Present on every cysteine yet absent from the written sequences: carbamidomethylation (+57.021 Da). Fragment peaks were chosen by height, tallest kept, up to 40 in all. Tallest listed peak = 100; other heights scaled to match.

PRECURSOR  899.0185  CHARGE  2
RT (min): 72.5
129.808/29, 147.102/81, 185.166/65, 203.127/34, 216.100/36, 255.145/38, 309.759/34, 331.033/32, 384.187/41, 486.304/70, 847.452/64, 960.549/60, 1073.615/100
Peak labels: 1073.615 (y9) | 486.304 (y4) | 185.166 (a2) | 847.452 (y7) | 960.549 (y8) | 384.187 (internal PTNA) | 255.145 (y2-17) | 216.100 (internal TN)
Best match: IVPTNAQILVFDLTPR (good, 90%)
Modifications: none; Theoretical neutral mass: 1796.0196 Da; Precursor mass error: +1.6 ppm; Explained intensity: 69%; Backbone bonds with an ion: 4 of 15

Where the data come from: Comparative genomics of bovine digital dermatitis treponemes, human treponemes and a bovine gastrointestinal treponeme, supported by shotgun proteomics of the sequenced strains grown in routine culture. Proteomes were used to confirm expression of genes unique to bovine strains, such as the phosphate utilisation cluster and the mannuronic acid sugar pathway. Recorded for this sample: material: cell pellet. The protein sample was treated with trypsin for digestion. Source instrument: Q Exactive.